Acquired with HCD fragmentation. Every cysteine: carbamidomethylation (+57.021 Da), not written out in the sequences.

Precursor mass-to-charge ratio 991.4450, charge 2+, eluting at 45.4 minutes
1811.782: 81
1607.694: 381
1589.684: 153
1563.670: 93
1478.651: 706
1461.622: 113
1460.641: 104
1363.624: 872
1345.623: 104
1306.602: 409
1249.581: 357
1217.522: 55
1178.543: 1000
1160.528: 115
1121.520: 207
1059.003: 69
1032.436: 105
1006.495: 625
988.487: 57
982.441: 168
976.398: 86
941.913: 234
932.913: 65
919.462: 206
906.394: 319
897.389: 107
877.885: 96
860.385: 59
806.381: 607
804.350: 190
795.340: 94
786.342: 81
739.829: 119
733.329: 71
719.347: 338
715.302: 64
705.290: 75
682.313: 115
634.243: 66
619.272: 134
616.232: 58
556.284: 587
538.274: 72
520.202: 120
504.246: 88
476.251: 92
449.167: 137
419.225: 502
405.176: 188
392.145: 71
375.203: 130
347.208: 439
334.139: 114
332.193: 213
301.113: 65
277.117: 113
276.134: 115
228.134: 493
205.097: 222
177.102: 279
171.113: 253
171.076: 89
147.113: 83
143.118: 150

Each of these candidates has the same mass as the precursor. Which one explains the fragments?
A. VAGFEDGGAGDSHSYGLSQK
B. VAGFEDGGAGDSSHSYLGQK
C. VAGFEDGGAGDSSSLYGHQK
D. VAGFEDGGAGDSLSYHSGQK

Candidate D: VAGFEDGGAGDSLSYHSGQK.

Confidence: 99%
Labelled peaks: y1 +K 147.113, y3 +GQ 332.193, y4 +S 419.225, y5 +H 556.284, y6 +Y 719.347, y7 +S 806.381, y8 +L 919.462, y9 +S 1006.495, y10 +D 1121.520, y11 +G 1178.543, y12 +A 1249.581, y13 +G 1306.602, y14 +G 1363.624, y14++ 682.313, y15 +D 1478.651, y15++ 739.829, y16 +E 1607.694, y17++ +F 877.885, y18 +G 1811.782, y18++ 906.394, y19++ +A 941.913, b2 +VA 171.113, b3 +G 228.134, b4 +F 375.203, b5 +E 504.246, b6 +D 619.272, b9 +GGA 804.350, b11 +GD 976.398, b16 1563.670, y5-H2O 538.274, y9-H2O 988.487, y11-H2O 1160.528, y14-H2O 1345.623, y15-H2O 1460.641, y15-NH3 1461.622, y16-H2O 1589.684, y16-H2O++ 795.340, y18-H2O++ 897.389, y19-H2O++ 932.913, b8-H2O 715.302, b9-H2O 786.342, a2 143.118, a4 347.208, a5 476.251, parent-H2O++ 982.441, internal-GF-CO 177.102, internal-GF 205.097, internal-AGF 276.134, internal-FE 277.117, internal-DGGA 301.113, internal-GFE 334.139, internal-FED 392.145, internal-AGFE 405.176, internal-GFED 449.167